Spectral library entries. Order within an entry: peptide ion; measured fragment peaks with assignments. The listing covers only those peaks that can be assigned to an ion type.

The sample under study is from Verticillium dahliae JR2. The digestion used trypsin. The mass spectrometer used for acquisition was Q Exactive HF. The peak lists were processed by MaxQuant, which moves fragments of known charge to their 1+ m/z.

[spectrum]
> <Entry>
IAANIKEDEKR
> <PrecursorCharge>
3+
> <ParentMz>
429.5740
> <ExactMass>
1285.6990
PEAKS
m/z 115.087, Int. 4 = internal-AA-CO
m/z 143.082, Int. 10 = internal-AA
m/z 157.134, Int. 43 = a2
m/z 175.119, Int. 26 = y1
m/z 185.129, Int. 21 = b2
m/z 186.088, Int. 33 = internal-AN
m/z 242.186, Int. 4 = internal-IK
m/z 257.124, Int. 35 = internal-AAN
m/z 299.170, Int. 5 = internal-ANI
m/z 303.215, Int. 42 = y2
m/z 342.213, Int. 12 = a4
m/z 370.207, Int. 4 = b4
m/z 402.718, Int. 9 = y6^2
m/z 432.256, Int. 13 = y3
m/z 459.257, Int. 6 = y7^2
m/z 507.765, Int. 4 = y8-NH3^2
m/z 543.281, Int. 5 = y9-NH3^2
m/z 547.283, Int. 21 = y4
m/z 676.327, Int. 67 = y5
m/z 804.423, Int. 89 = y6
m/z 1031.550, Int. 20 = y8
m/z 1102.585, Int. 51 = y9
m/z 1173.623, Int. 100 = y10
Chance of being right: 0.99

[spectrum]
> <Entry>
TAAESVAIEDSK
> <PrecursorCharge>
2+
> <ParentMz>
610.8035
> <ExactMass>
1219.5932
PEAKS
m/z 102.055, Int. 2 = immonium E
m/z 115.087, Int. 2 = internal-AA-CO
m/z 129.103, Int. 6 = y1-H2O
m/z 143.082, Int. 4 = internal-AA
m/z 145.097, Int. 87 = a2
m/z 147.113, Int. 4 = y1
m/z 155.082, Int. 5 = b2-H2O
m/z 157.134, Int. 2 = internal-AI-CO
m/z 159.113, Int. 5 = internal-SV-CO
m/z 173.092, Int. 100 = b2
m/z 185.129, Int. 5 = internal-AI
m/z 187.108, Int. 2 = internal-SV
m/z 201.087, Int. 23 = internal-AE
m/z 216.134, Int. 2 = a3
m/z 217.082, Int. 2 = internal-ES
m/z 226.118, Int. 7 = b3-H2O
m/z 234.145, Int. 28 = y2
m/z 244.129, Int. 31 = b3
m/z 258.145, Int. 7 = internal-SVA
m/z 270.108, Int. 7 = internal-AES-H2O
m/z 272.125, Int. 5 = internal-AAE
m/z 288.119, Int. 7 = internal-AES
m/z 331.159, Int. 2 = y3-H2O
m/z 345.178, Int. 4 = a4
m/z 349.171, Int. 18 = y3
m/z 373.172, Int. 6 = b4
m/z 387.187, Int. 7 = internal-AESV
m/z 429.198, Int. 5 = internal-AIED
m/z 442.193, Int. 6 = b5-H2O
m/z 460.204, Int. 10 = b5
m/z 478.215, Int. 32 = y4
m/z 591.299, Int. 29 = y5
m/z 644.324, Int. 2 = y6-H2O
m/z 662.336, Int. 65 = y6
m/z 761.402, Int. 27 = y7
m/z 830.428, Int. 2 = y8-H2O
m/z 848.437, Int. 63 = y8
m/z 977.484, Int. 31 = y9
m/z 1048.519, Int. 53 = y10
Chance of being right: 0.99

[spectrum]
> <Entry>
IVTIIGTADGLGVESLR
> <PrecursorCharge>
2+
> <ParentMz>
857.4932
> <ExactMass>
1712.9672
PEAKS
m/z 173.129, Int. 1 = internal-VT-CO
m/z 175.119, Int. 3 = y1
m/z 185.165, Int. 15 = a2
m/z 187.144, Int. 17 = internal-TI-CO
m/z 197.128, Int. 1 = internal-TI-H2O
m/z 199.180, Int. 2 = internal-II-CO
m/z 201.122, Int. 4 = internal-VT
m/z 213.159, Int. 19 = b2
m/z 215.138, Int. 16 = internal-TI
m/z 227.174, Int. 4 = internal-II
m/z 270.180, Int. 3 = internal-LGV
m/z 272.162, Int. 1 = internal-IGT
m/z 296.196, Int. 48 = b3-H2O
m/z 314.207, Int. 33 = b3
m/z 328.221, Int. 5 = internal-TII
m/z 375.234, Int. 6 = y3
m/z 385.240, Int. 1 = internal-TIIG
m/z 399.296, Int. 6 = a4
m/z 409.280, Int. 21 = b4-H2O
m/z 427.291, Int. 14 = b4
m/z 504.270, Int. 5 = y4
m/z 660.364, Int. 17 = y6
m/z 773.445, Int. 2 = y7
m/z 830.474, Int. 43 = y8
m/z 945.497, Int. 20 = y9
m/z 1016.534, Int. 20 = y10
m/z 1117.585, Int. 12 = y11
m/z 1156.584, Int. 5 = y12-H2O
m/z 1174.603, Int. 100 = y12
m/z 1269.672, Int. 2 = y13-H2O
m/z 1270.654, Int. 2 = y13-NH3
m/z 1287.688, Int. 52 = y13
m/z 1400.767, Int. 5 = y14
m/z 1501.830, Int. 9 = y15
Chance of being right: 0.99